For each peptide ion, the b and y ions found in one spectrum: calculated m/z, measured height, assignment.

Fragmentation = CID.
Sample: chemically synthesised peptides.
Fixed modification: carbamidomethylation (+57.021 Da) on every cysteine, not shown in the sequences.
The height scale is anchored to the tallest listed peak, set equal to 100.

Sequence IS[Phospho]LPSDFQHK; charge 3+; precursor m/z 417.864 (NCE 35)
	147.11;4% = y1
	280.15;98% = y4^2
	281.09;12% = b2
	284.17;4% = y2
	337.67;6% = y5^2
	381.18;3% = y6^2
	394.17;8% = b3
	412.23;17% = y3
	429.71;100% = y7^2
	486.25;38% = y8^2
	553.24;5% = b9^2
	559.30;16% = y4
	569.75;41% = y9^2
	578.26;1% = b5
	674.33;4% = y5
	693.29;8% = b6
	761.36;3% = y6
	858.41;6% = y7

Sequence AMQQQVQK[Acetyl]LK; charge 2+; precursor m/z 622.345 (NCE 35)
	203.08;5% = b2
	260.20;17% = y2
	331.14;15% = b3
	393.25;2% = y6^2
	430.30;60% = y3
	457.28;2% = y7^2
	459.20;13% = b4
	492.75;2% = b8^2
	521.31;90% = y8^2
	558.36;100% = y4
	587.26;46% = b5
	657.43;73% = y5
	686.33;45% = b6
	785.49;49% = y6
	814.39;24% = b7
	913.55;61% = y7
	984.49;28% = b8
	1041.61;16% = y8
	1097.58;67% = b9

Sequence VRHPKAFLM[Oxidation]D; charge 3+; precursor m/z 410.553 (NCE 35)
	134.04;6% = y1
	197.12;1% = b3^2
	256.18;2% = b2
	281.08;5% = y2
	345.21;93% = b6^2
	393.24;9% = b3
	394.16;2% = y3
	419.21;8% = y7^2
	475.29;33% = b8^2
	548.81;100% = b9^2

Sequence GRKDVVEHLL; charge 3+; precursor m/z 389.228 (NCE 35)
	132.10;3% = y1
	229.13;6% = b4^2
	245.19;6% = y2
	256.15;1% = y4^2
	278.66;6% = b5^2
	305.68;4% = y5^2
	328.20;4% = b6^2
	342.22;2% = b3
	457.25;4% = b4
	461.25;100% = b8^2
	511.29;7% = y4
	517.79;42% = b9^2
	556.32;2% = b5
	610.36;6% = y5
	709.42;2% = y6